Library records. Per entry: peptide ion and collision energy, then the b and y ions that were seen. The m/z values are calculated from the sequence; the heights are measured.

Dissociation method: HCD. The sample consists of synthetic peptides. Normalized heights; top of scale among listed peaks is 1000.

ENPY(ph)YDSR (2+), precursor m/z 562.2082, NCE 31
440.665(1000) [y6²⁺]|262.151(280) [y2]|880.324(270) [y6]|540.241(70) [y4]|783.271(70) [y5]|
244.093(40) [b2]|377.178(30) [y3]|175.119(20) [y1]|497.687(10) [y7²⁺]

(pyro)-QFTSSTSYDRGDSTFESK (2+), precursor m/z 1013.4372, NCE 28
234.145(1000) [y2]|1328.539(320) [b12]|698.336(300) [y6]|1792.730(260) [b16]|363.187(250) [y3]|
147.113(240) [y1]|360.155(200) [b3]|1026.485(200) [y9]|510.256(190) [y4]|447.187(160) [b4]|
833.863(80) [y15²⁺]|1391.607(80) [y12]|1516.619(80) [b14]|790.347(60) [y14²⁺]|611.304(50) [y5]|
635.267(50) [b6]|696.307(50) [y12²⁺]|1156.491(50) [b10]|1492.655(50) [y13]|1663.687(50) [b15]

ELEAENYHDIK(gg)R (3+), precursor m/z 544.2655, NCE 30
630.310(1000) [y9²⁺]|694.831(710) [y10²⁺]|594.791(440) [y8²⁺]|530.270(320) [y7²⁺]|645.368(240) [y4]|
782.427(240) [y5]|473.249(170) [y6²⁺]|391.717(140) [y5²⁺]|945.490(100) [y6]|243.134(80) [b2]|
175.119(70) [y1]|530.341(60) [y3]|417.257(50) [y2]|751.373(50) [y11²⁺]|1059.533(30) [y7]|
372.177(10) [b3]

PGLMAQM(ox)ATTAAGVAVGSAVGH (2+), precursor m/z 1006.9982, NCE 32
213.098(1000) [y2]|156.077(760) [y1]|527.257(600) [y6]|268.166(530) [b3]|697.363(390) [y8]|
470.236(370) [y5]|312.167(340) [y3]|626.326(280) [y7]|853.453(270) [y10]|399.206(240) [b4]|
598.302(240) [b6]|155.081(220) [b2]|924.490(200) [y11]|816.374(190) [b8]|1197.622(190) [y14]|
383.204(170) [y4]|995.527(150) [y12]|1096.575(150) [y13]|1268.659(150) [y15]|745.337(110) [b7]|
917.422(100) [b9]|1217.565(100) [b13]|1089.507(90) [b11]|1160.544(90) [b12]|1316.634(90) [b14]|
1387.671(80) [b15]|1415.695(80) [y16]|796.431(70) [y9]|1018.470(70) [b10]|599.315(60) [y14²⁺]|
1486.739(40) [b16]|1543.761(40) [b17]|1614.790(40) [y18]

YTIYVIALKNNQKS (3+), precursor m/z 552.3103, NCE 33
265.118(1000) [b2]|902.505(1000) [y8]|639.364(947) [y11²⁺]|1015.589(790) [y9]|508.298(684) [y9²⁺]|
378.202(631) [b3]|695.906(631) [y12²⁺]|557.833(579) [y10²⁺]|718.384(579) [y6]|831.468(526) [y7]|
234.145(474) [y2]|590.289(368) [y5]|451.756(316) [y8²⁺]|746.430(316) [y13²⁺]|1114.658(263) [y10]|
106.050(105) [y1]|416.238(105) [y7²⁺]|476.246(105) [y4]|1277.721(105) [y11]|359.696(53) [y6²⁺]